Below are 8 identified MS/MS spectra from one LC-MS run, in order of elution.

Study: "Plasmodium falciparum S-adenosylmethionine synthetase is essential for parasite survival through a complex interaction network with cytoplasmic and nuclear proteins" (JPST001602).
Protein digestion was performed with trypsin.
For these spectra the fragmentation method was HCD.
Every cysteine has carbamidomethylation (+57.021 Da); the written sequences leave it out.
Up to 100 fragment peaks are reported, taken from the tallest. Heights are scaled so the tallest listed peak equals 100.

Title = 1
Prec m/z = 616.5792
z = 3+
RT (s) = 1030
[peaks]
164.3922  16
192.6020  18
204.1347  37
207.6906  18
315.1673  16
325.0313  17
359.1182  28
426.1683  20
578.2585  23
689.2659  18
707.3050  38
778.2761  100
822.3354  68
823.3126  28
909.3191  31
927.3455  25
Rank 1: ENGEHNDMVDENMEGK
Reliability: 90%
Mods: none; Mass error: +3.2 ppm; Bonds covered: 4 of 15; Residues the ladder does not order: E1-V9, N12-E14, G15-K16
Fragment annotation: 204.1347 is y2 +GK, 578.2585 is y5 +NME, 707.3050 is y6 +E, 822.3354 is y7 +D, 315.1673 is y3-H2O, 778.2761 is b7-H2O, 909.3191 is b8-H2O, 359.1182 is int DEN

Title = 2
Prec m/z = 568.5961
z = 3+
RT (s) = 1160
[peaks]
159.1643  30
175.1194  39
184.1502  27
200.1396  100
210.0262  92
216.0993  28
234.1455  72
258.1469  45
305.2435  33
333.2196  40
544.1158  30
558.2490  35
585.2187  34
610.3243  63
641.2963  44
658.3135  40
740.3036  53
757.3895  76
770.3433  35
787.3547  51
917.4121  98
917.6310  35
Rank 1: KVDSNNECFNYVSK
Reliability: 90%
Mods: only the fixed ones; Mass error: +2.6 ppm; Bonds covered: 6 of 13; Residues the ladder does not order: K1-N6, N10-Y11, S13-K14
Fragment annotation: 234.1455 is y2 +SK, 333.2196 is y3 +V, 610.3243 is y5 +NY, 757.3895 is y6 +F, 917.4121 is y7 +C, 658.3135 is b6, 787.3547 is b7 +E, 641.2963 is b6-NH3, 770.3433 is b7-NH3

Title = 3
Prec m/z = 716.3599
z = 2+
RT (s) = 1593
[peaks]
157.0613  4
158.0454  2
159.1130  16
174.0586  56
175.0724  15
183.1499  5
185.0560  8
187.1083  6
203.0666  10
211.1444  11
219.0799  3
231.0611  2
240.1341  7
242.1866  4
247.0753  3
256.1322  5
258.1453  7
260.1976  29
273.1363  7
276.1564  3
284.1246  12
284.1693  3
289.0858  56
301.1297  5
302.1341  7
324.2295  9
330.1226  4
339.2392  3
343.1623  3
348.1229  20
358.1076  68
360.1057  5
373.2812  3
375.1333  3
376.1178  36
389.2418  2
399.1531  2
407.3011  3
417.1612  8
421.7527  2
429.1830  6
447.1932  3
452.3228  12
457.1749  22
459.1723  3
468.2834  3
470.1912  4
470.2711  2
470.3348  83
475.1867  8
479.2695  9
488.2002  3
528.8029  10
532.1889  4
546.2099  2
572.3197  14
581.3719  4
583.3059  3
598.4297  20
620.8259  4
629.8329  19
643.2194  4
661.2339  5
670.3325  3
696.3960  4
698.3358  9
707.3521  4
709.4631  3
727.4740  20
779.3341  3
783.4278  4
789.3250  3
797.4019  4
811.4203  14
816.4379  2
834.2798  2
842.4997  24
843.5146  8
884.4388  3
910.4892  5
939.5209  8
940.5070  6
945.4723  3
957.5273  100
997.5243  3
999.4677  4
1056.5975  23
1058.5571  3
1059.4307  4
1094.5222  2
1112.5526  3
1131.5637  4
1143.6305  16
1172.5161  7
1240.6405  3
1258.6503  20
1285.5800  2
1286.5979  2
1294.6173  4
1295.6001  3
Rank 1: (ac)-MDSVDDEKPIIK
Reliability: 99%
Mods: acetylation on the N-terminus; Mass error: +6.2 ppm; Bonds covered: 10 of 11; Residues the ladder does not order: I11-K12
Fragment annotation: 260.1976 is y2 +IK, 373.2812 is y3 +I, 470.3348 is y4 +P, 598.4297 is y5 +K, 727.4740 is y6 +E, 842.4997 is y7 +D, 421.7527 is y7++, 957.5273 is y8 +D, 479.2695 is y8++, 1056.5975 is y9 +V, 528.8029 is y9++, 1143.6305 is y10 +S, 572.3197 is y10++, 1258.6503 is y11 +D, 629.8329 is y11++, 174.0586 is b1 +(ac)-M, 289.0858 is b2 +D, 376.1178 is b3 +S, 475.1867 is b4 +V, 834.2798 is b7 +DDE, 1059.4307 is b9 +KP, 1172.5161 is b10 +I, 242.1866 is y2-H2O, 452.3228 is y4-H2O, 709.4631 is y6-H2O, 939.5209 is y8-H2O, 940.5070 is y8-NH3, 1240.6405 is y11-H2O, 620.8259 is y11-H2O++, 358.1076 is b3-H2O, 457.1749 is b4-H2O, 348.1229 is a3, 447.1932 is a4, 707.3521 is prec-H2O++, 159.1130 is int SV-CO, 175.0724 is int DS-CO, 183.1499 is int PI-CO, 185.0560 is int DS-H2O, 187.1083 is int SV, 203.0666 is int DS, 211.1444 is int PI, 231.0611 is int DD, 240.1341 is int EK-H2O, 258.1453 is int EK, 284.1246 is int DSV-H2O, 302.1341 is int DSV, 324.2295 is int PII, 339.2392 is int KPI, 360.1057 is int DDE, 417.1612 is int DSVD, 459.1723 is int VDDE, 468.2834 is int EKPI, 488.2002 is int DDEK

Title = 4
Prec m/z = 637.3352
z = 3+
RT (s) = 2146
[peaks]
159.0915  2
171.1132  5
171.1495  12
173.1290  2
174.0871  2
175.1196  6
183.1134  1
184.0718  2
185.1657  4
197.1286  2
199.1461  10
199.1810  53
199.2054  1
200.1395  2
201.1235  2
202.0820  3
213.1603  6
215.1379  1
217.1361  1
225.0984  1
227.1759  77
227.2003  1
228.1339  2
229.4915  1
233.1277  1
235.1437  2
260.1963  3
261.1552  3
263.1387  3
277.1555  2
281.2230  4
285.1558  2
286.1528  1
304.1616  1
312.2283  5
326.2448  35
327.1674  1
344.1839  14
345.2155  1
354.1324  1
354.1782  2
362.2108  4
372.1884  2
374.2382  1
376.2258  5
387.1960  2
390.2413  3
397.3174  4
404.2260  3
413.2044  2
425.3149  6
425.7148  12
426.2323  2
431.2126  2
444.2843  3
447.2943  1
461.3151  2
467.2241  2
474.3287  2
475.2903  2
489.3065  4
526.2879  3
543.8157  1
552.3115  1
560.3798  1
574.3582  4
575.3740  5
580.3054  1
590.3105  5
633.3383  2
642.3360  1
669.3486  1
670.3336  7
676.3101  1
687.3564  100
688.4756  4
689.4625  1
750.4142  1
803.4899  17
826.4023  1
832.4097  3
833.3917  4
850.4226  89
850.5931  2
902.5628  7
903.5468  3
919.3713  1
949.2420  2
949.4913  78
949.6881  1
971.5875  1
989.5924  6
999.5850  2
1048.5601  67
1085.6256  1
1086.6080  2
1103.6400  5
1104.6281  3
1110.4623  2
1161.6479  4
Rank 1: SHEIIEDDNGLISILGGK
Reliability: 90%
Mods: none; Mass error: +2.4 ppm; Bonds covered: 9 of 17; Residues the ladder does not order: S1-H2, E3-I4, E6-D7, N9-G10, S13-I14, G16-K18
Fragment annotation: 261.1552 is y3 +GGK, 374.2382 is y4 +L, 574.3582 is y6 +SI, 971.5875 is y10, 1086.6080 is y11 +D, 543.8157 is y11++, 225.0984 is b2 +SH, 467.2241 is b4 +EI, 580.3054 is b5 +I, 1110.4623 is b10, 552.3115 is a5
Another precursor seems to contribute: LLVVYPWTQR, 2+, precursor 637.87. Ions: 175.1196 is y1, 227.1759 is b2, 326.2448 is b3, 404.2260 is y3, 425.3149 is b4, 687.3564 is y5, 850.4226 is y6, 949.4913 is y7, 1048.5601 is y8

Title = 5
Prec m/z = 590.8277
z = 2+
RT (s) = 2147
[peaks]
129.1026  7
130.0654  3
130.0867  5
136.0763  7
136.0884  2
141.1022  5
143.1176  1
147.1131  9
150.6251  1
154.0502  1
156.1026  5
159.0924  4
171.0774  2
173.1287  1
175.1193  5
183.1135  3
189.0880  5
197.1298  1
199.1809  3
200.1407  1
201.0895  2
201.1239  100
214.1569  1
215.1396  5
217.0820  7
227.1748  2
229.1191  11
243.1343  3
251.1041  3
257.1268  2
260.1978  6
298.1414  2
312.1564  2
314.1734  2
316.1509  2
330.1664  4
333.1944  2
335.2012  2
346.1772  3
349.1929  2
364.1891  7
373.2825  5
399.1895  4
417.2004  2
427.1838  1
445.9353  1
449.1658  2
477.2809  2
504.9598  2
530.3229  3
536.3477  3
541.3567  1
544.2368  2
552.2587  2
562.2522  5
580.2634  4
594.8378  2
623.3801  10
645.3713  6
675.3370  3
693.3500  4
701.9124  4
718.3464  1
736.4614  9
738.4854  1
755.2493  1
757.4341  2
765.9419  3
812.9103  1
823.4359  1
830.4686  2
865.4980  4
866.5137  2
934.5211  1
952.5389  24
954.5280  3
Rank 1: DISEISYLIK
Reliability: 99%
Mods: none; Mass error: +1.8 ppm; Bonds covered: 8 of 9; Residues the ladder does not order: D1-I2
Fragment annotation: 147.1131 is y1 +K, 260.1978 is y2 +I, 373.2825 is y3 +L, 536.3477 is y4 +Y, 623.3801 is y5 +S, 736.4614 is y6 +I, 865.4980 is y7 +E, 952.5389 is y8 +S, 229.1191 is b2 +DI, 316.1509 is b3 +S, 129.1026 is y1-H2O, 130.0867 is y1-NH3, 934.5211 is y8-H2O, 298.1414 is b3-H2O, 427.1838 is b4-H2O, 201.1239 is a2, 189.0880 is int SE-CO, 199.1809 is int LI-CO, 215.1396 is int EI-CO, 217.0820 is int SE, 227.1748 is int LI, 243.1343 is int EI, 251.1041 is int SY, 312.1564 is int ISE-H2O, 330.1664 is int ISE, 346.1772 is int ISY-H2O, 364.1891 is int ISY, 417.2004 is int SEIS, 136.0763 is immonium Y

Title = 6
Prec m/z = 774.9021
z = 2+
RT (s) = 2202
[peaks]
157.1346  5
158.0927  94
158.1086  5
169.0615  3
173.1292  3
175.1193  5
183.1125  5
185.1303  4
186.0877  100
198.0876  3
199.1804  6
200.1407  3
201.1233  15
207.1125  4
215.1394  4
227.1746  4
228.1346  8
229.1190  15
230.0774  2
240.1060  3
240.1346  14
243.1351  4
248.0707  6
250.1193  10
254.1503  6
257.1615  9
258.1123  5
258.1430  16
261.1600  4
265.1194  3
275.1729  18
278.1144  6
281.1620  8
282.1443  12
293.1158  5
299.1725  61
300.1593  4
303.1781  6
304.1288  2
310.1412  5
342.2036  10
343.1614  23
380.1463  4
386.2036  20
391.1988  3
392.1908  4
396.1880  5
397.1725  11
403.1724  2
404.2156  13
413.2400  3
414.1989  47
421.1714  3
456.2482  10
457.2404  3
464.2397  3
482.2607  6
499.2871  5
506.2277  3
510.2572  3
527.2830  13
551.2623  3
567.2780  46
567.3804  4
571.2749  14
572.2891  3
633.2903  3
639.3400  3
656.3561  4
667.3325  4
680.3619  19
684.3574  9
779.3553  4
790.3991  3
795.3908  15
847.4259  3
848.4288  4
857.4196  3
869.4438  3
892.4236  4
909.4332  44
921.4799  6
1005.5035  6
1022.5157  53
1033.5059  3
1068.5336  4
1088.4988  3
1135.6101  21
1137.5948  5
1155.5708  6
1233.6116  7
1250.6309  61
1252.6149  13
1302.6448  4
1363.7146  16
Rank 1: NAIDILNDIYEQK
Reliability: 99%
Mods: none; Mass error: +4.2 ppm; Bonds covered: 10 of 12; Residues the ladder does not order: N1-A2, Q12-K13
Fragment annotation: 275.1729 is y2 +QK, 404.2156 is y3 +E, 567.2780 is y4 +Y, 680.3619 is y5 +I, 795.3908 is y6 +D, 909.4332 is y7 +N, 1022.5157 is y8 +L, 1135.6101 is y9 +I, 1250.6309 is y10 +D, 1363.7146 is y11 +I, 186.0877 is b2 +NA, 299.1725 is b3 +I, 414.1989 is b4 +D, 527.2830 is b5 +I, 869.4438 is b8 +LND, 257.1615 is y2-H2O, 258.1430 is y2-NH3, 386.2036 is y3-H2O, 1005.5035 is y8-NH3, 1233.6116 is y10-NH3, 169.0615 is b2-NH3, 281.1620 is b3-H2O, 282.1443 is b3-NH3, 396.1880 is b4-H2O, 397.1725 is b4-NH3, 510.2572 is b5-NH3, 158.0927 is a2, 499.2871 is a5, 157.1346 is int AI-CO, 185.1303 is int AI, 199.1804 is int IL-CO, 200.1407 is int LN-CO, 201.1233 is int ID-CO, 227.1746 is int IL, 228.1346 is int LN, 229.1190 is int ID, 230.0774 is int ND, 265.1194 is int YE-CO, 293.1158 is int YE, 342.2036 is int IDI, 343.1614 is int LND, 413.2400 is int AIDI, 421.1714 is int YEQ, 456.2482 is int DILN, 506.2277 is int NDIY

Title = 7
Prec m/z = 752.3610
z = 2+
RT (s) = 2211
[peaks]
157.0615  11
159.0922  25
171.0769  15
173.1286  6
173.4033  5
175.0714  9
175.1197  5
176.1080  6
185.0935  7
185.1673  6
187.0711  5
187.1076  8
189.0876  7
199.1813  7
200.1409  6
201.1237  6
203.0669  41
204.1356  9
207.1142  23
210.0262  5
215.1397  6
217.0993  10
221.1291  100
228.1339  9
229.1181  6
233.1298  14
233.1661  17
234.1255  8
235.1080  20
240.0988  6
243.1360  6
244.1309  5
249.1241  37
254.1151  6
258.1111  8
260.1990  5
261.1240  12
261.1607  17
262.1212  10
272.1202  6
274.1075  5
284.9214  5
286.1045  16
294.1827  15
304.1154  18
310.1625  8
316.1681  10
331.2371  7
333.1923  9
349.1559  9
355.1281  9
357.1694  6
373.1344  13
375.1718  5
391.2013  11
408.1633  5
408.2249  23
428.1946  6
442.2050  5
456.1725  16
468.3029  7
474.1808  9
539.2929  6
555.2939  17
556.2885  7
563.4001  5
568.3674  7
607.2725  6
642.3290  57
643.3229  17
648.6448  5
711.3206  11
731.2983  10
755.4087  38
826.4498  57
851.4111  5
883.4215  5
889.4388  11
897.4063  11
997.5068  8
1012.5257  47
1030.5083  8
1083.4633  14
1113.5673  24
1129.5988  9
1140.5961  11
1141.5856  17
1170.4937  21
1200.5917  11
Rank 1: SDTSTWAISFNFK
Reliability: 99%
Mods: none; Mass error: +2.2 ppm; Bonds covered: 10 of 12; Residues the ladder does not order: S1-D2, F12-K13
Fragment annotation: 294.1827 is y2 +FK, 408.2249 is y3 +N, 555.2939 is y4 +F, 642.3290 is y5 +S, 755.4087 is y6 +I, 826.4498 is y7 +A, 1012.5257 is y8 +W, 1113.5673 is y9 +T, 1200.5917 is y10 +S, 203.0669 is b2 +SD, 304.1154 is b3 +T, 391.2013 is y3-NH3, 286.1045 is b3-H2O, 373.1344 is b4-H2O, 474.1808 is b5-H2O, 731.2983 is b7-H2O, 175.0714 is a2, 159.0922 is immonium W

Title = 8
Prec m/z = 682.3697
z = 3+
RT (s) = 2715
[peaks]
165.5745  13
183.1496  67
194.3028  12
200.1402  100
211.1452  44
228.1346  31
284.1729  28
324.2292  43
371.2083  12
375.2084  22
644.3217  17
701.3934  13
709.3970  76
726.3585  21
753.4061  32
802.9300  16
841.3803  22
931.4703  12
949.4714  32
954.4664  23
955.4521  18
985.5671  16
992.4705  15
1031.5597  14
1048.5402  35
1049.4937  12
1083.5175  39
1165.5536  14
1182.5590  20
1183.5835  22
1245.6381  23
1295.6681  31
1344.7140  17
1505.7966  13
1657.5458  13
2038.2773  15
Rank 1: NIFLNVVMEYIPQTVHK
Reliability: 90%
Mods: none; Mass error: +2.8 ppm; Bonds covered: 6 of 16; Residues the ladder does not order: N1-I2, L4-V6, M8-I11, P12-V15, H16-K17
Fragment annotation: 284.1729 is y2 +HK, 709.3970 is y6, 1245.6381 is y10, 1344.7140 is y11 +V, 228.1346 is b2 +NI, 375.2084 is b3 +F, 701.3934 is b6 +LNV, 200.1402 is a2